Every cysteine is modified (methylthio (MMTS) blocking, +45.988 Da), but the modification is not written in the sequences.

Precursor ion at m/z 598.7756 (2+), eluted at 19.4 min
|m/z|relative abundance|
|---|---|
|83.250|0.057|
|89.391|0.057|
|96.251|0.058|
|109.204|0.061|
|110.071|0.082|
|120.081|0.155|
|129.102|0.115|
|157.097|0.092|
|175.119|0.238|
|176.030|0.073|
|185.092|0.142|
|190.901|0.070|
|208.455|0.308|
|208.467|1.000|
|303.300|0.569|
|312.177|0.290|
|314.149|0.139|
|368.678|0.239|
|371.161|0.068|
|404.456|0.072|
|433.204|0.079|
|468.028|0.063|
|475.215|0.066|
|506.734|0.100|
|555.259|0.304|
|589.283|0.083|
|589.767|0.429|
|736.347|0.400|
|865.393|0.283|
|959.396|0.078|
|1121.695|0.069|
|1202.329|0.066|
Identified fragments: y1 +R at 175.119, y2 +H at 312.177, y6 at 736.347, y6²⁺ at 368.678, y7 +E at 865.393, y8²⁺ +F at 506.734, y9²⁺ +P at 555.259, b2 +SP at 185.092, b3-H2O at 314.149, a2 at 157.097, p-H2O²⁺ at 589.767, Imm-H at 110.071, Imm-F at 120.081
Rank 1: SPFEHSAEHR
Match probability: 99%
Mods: none; Elemental formula: C51H73N17O17; Mass error: -0.3 ppm; Organism: Mus musculus; Precursor neutral mass: 1195.537 Da; Residues the ladder does not order: H5-E8

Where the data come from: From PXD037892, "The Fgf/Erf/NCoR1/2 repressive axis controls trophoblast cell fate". Species of origin: Mus musculus. Sample details: strain: TSGFP trophoblast stem cell line; material: trophoblast stem cells; genotype: Tbl1x-3xFlag overexpression; treatment: PD0325901; dose: 3 µM; extract: anti-FLAG co-immunoprecipitation of nuclear extract, on-bead digest; method: Q Exactive HF. The digesting enzyme was trypsin. Fragmentation | HCD.